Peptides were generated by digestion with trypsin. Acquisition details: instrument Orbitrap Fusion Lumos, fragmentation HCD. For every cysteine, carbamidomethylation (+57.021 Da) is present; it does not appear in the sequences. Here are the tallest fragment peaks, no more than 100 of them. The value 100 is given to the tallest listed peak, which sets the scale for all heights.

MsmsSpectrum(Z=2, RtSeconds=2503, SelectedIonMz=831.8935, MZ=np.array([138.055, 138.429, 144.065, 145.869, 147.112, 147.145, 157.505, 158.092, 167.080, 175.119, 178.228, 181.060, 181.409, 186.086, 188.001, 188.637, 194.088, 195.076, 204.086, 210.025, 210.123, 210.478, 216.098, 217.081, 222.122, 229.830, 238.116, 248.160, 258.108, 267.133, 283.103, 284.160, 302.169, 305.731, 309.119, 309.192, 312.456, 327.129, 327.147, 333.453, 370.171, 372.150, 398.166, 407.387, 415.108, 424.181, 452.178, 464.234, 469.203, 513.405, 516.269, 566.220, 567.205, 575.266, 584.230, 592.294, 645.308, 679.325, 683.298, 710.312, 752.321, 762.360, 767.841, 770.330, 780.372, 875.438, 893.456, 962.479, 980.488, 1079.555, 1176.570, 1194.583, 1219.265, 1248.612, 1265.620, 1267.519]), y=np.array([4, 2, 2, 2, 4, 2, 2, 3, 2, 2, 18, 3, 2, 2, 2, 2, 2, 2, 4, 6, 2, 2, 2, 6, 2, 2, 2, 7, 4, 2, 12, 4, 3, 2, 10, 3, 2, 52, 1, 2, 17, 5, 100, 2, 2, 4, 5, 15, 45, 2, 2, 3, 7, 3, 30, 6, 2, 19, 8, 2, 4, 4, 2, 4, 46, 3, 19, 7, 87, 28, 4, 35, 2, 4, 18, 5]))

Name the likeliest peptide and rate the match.
[Gln->pyro-Glu]-QTNAADVSITSQSETK
Estimated probability: 99%

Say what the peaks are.
y(1) at 147.112, int. NA-CO at 158.092, int. NA at 186.086, b(2)-H2O at 195.076, int. TN at 216.098, int. SE at 217.081, y(2) at 248.160, int. AAD at 258.108, int. SIT-H2O at 284.160, int. SIT at 302.169, b(3)-H2O at 309.119, b(3) at 327.129, a(4) at 370.171, int. NAAD at 372.150, b(4) at 398.166, b(5)-NH3 at 452.178, y(4) at 464.234, b(5) at 469.203, b(6)-H2O at 566.220, b(6)-NH3 at 567.205, y(5)-NH3 at 575.266, b(6) at 584.230, y(5) at 592.294, y(6) at 679.325, b(7) at 683.298, b(8)-H2O at 752.321, y(7)-H2O at 762.360, b(8) at 770.330, y(7) at 780.372, y(8)-H2O at 875.438, y(8) at 893.456, y(9)-H2O at 962.479, y(9) at 980.488, y(10) at 1079.555, y(11)-H2O at 1176.570, y(11) at 1194.583, y(12) at 1265.620